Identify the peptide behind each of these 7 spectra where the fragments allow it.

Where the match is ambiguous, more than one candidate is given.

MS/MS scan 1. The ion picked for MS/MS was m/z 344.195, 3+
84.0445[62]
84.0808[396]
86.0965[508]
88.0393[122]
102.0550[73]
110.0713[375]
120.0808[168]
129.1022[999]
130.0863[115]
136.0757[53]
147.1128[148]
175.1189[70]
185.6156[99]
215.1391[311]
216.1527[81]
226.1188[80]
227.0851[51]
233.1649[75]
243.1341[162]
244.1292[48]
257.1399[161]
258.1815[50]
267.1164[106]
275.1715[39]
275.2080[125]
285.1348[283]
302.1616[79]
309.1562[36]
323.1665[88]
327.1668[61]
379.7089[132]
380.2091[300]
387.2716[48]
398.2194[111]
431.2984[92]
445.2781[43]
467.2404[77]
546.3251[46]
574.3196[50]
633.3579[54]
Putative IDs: {"HFIN(+0.98)KDKK": "99%"}
Marked peaks:
84.0445[62] [?]
84.0808[396] [imm. K-NH3]
86.0965[508] [imm. L/I]
88.0393[122] [imm. D]
102.0550[73] [?]
110.0713[375] [imm. H]
120.0808[168] [imm. F]
129.1022[999] [y1-H2O]
130.0863[115] [y1-NH3]
136.0757[53] [?]
147.1128[148] [y1]
175.1189[70] [?]
185.6156[99] [?]
215.1391[311] [?]
216.1527[81] [?]
226.1188[80] [?]
227.0851[51] [?]
233.1649[75] [?]
243.1341[162] [?]
244.1292[48] [int(N(+0.98)K)]
257.1399[161] [a2]
258.1815[50] [y2-NH3]
267.1164[106] [?]
275.1715[39] [?]
275.2080[125] [y2]
285.1348[283] [b2]
302.1616[79] [?]
309.1562[36] [?]
323.1665[88] [?]
327.1668[61] [?]
379.7089[132] [?]
380.2091[300] [b3-H2O]
387.2716[48] [?]
398.2194[111] [b3]
431.2984[92] [?]
445.2781[43] [?]
467.2404[77] [?]
546.3251[46] [?]
574.3196[50] [?]
633.3579[54] [y5]

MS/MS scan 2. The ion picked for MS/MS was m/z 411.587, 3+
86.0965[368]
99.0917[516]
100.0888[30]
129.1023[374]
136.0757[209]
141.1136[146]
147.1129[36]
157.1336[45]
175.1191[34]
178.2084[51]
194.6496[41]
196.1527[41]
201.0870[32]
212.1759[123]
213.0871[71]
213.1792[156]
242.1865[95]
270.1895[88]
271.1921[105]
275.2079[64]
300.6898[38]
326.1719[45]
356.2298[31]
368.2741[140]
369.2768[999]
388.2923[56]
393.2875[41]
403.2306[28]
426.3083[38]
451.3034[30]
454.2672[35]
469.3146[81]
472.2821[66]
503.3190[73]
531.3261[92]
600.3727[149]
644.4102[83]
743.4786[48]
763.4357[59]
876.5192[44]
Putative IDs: {"(+42.01)-ALKIYPDLKK via the M+2 peak": "99%"}
Marked peaks:
86.0965[368] [imm. L/I]
99.0917[516] [?]
100.0888[30] [?]
129.1023[374] [y1-H2O]
136.0757[209] [imm. Y]
141.1136[146] [?]
147.1129[36] [y1]
157.1336[45] [?]
175.1191[34] [?]
178.2084[51] [?]
194.6496[41] [y3++]
196.1527[41] [?]
201.0870[32] [?]
212.1759[123] [?]
213.0871[71] [?]
213.1792[156] [?]
242.1865[95] [?]
270.1895[88] [?]
271.1921[105] [?]
275.2079[64] [y2]
300.6898[38] [y5++]
326.1719[45] [int(PDL)]
356.2298[31] [?]
368.2741[140] [?]
369.2768[999] [?]
388.2923[56] [y3]
393.2875[41] [?]
403.2306[28] [?]
426.3083[38] [?]
451.3034[30] [?]
454.2672[35] [int(PDLK)]
469.3146[81] [?]
472.2821[66] [?]
503.3190[73] [y4]
531.3261[92] [?]
600.3727[149] [y5]
644.4102[83] [?]
743.4786[48] [?]
763.4357[59] [y6]
876.5192[44] [y7]

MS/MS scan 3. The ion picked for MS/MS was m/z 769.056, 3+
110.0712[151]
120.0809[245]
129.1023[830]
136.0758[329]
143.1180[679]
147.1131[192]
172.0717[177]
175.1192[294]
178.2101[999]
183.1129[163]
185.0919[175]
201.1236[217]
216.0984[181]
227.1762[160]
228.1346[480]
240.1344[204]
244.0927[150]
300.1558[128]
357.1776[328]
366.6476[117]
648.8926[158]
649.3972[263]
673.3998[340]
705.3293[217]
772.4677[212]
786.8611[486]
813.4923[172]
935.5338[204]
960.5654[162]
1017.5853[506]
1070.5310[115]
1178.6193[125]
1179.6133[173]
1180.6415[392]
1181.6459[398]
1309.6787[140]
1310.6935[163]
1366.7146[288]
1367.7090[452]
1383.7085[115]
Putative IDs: no reliable match

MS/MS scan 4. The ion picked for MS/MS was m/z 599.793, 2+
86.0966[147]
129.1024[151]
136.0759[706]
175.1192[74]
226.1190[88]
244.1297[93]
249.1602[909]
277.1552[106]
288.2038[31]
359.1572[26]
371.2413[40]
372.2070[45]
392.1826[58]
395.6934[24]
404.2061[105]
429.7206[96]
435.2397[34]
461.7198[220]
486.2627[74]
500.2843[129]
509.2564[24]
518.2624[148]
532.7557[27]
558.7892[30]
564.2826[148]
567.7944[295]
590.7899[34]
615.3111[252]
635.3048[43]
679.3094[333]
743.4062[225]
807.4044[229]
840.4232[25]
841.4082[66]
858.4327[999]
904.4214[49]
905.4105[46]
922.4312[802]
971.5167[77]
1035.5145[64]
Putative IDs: {"YIDKDEM(+15.99)LR": "99%"}
Marked peaks:
86.0966[147] [imm. L/I]
129.1024[151] [?]
136.0759[706] [imm. Y]
175.1192[74] [y1]
226.1190[88] [?]
244.1297[93] [int(DK)]
249.1602[909] [a2]
277.1552[106] [b2]
288.2038[31] [y2]
359.1572[26] [int(DKD)]
371.2413[40] [y3-CH4SO]
372.2070[45] [y6-CH4SO++]
392.1826[58] [b3]
395.6934[24] [y6-NH3++]
404.2061[105] [y6++]
429.7206[96] [y7-CH4SO++]
435.2397[34] [y3]
461.7198[220] [y7++]
486.2627[74] [y8-CH4SO++]
500.2843[129] [y4-CH4SO]
509.2564[24] [y8-H2O++]
518.2624[148] [y8++]
532.7557[27] [?]
558.7892[30] [?]
564.2826[148] [y4]
567.7944[295] [p-CH4SO++]
590.7899[34] [p-H2O++]
615.3111[252] [y5-CH4SO]
635.3048[43] [b5]
679.3094[333] [y5]
743.4062[225] [y6-CH4SO]
807.4044[229] [y6]
840.4232[25] [?]
841.4082[66] [?]
858.4327[999] [y7-CH4SO]
904.4214[49] [y7-H2O]
905.4105[46] [y7-NH3]
922.4312[802] [y7]
971.5167[77] [y8-CH4SO]
1035.5145[64] [y8]

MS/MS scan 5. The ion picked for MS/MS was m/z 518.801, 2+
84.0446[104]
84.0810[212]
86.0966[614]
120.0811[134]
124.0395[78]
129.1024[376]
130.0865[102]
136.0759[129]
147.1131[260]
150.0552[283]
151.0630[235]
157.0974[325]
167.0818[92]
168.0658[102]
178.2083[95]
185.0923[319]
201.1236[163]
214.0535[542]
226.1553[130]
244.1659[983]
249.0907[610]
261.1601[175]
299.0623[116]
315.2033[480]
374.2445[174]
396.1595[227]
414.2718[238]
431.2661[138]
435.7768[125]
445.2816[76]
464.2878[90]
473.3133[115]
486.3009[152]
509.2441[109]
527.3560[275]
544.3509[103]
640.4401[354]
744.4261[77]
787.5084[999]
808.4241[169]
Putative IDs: {"TM(+15.99)FLIVAPK via the M+1 peak": "99%"}
Marked peaks:
84.0446[104] [?]
84.0810[212] [imm. K-NH3]
86.0966[614] [imm. L/I]
120.0811[134] [imm. F]
124.0395[78] [?]
129.1024[376] [y1-H2O]
130.0865[102] [y1-NH3]
136.0759[129] [?]
147.1131[260] [y1]
150.0552[283] [?]
151.0630[235] [?]
157.0974[325] [?]
167.0818[92] [?]
168.0658[102] [?]
178.2083[95] [?]
185.0923[319] [b2-CH4SO]
201.1236[163] [?]
214.0535[542] [?]
226.1553[130] [y2-H2O]
244.1659[983] [y2]
249.0907[610] [b2]
261.1601[175] [int(FL)]
299.0623[116] [?]
315.2033[480] [y3]
374.2445[174] [int(FLI)]
396.1595[227] [b3]
414.2718[238] [y4]
431.2661[138] [?]
435.7768[125] [?]
445.2816[76] [?]
464.2878[90] [?]
473.3133[115] [int(FLIV)]
486.3009[152] [p-CH4SO++]
509.2441[109] [b4]
527.3560[275] [y5]
544.3509[103] [?]
640.4401[354] [y6]
744.4261[77] [?]
787.5084[999] [y7]
808.4241[169] [?]

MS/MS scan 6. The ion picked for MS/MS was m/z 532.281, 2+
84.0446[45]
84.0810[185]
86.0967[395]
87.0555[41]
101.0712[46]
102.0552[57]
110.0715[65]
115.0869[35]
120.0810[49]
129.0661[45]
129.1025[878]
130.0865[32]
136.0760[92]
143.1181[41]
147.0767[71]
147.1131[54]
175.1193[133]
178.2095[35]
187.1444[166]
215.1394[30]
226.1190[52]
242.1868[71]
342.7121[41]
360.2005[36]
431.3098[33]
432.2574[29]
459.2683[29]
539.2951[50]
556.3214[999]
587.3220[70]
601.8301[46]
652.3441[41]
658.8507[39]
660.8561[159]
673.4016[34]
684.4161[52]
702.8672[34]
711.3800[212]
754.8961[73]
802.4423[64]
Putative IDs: not identified

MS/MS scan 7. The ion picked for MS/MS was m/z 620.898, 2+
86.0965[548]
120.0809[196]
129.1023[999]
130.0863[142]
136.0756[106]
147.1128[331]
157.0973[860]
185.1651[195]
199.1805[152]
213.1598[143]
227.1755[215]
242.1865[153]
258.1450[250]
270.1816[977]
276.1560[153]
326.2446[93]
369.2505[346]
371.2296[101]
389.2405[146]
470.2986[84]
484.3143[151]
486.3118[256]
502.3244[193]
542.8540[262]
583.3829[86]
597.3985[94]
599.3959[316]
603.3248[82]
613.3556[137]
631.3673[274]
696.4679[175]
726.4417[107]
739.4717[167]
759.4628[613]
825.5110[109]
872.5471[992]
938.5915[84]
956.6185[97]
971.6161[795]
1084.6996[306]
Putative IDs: {"(+42.01)-ILVLKEILEK via the M+1 peak": "90%"}
Marked peaks:
86.0965[548] [imm. L/I]
120.0809[196] [?]
129.1023[999] [y1-H2O]
130.0863[142] [y1-NH3]
136.0756[106] [?]
147.1128[331] [y1]
157.0973[860] [?]
185.1651[195] [int(LV-CO)]
199.1805[152] [int(IL-CO)]
213.1598[143] [int(LV)]
227.1755[215] [int(IL)]
242.1865[153] [int(LK)]
258.1450[250] [y2-H2O]
270.1816[977] [?]
276.1560[153] [y2]
326.2446[93] [int(LVL)]
369.2505[346] [?]
371.2296[101] [y3-H2O]
389.2405[146] [y3]
470.2986[84] [int(VLKE)]
484.3143[151] [y4-H2O]
486.3118[256] [y8++]
502.3244[193] [y4]
542.8540[262] [y9++]
583.3829[86] [?]
597.3985[94] [?]
599.3959[316] [?]
603.3248[82] [?]
613.3556[137] [y5-H2O]
631.3673[274] [y5]
696.4679[175] [?]
726.4417[107] [?]
739.4717[167] [?]
759.4628[613] [y6]
825.5110[109] [?]
872.5471[992] [y7]
938.5915[84] [?]
956.6185[97] [?]
971.6161[795] [y8]
1084.6996[306] [y9]

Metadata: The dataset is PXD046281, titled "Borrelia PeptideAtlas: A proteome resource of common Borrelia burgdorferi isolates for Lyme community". In terms of species, the sample is from Borreliella burgdorferi. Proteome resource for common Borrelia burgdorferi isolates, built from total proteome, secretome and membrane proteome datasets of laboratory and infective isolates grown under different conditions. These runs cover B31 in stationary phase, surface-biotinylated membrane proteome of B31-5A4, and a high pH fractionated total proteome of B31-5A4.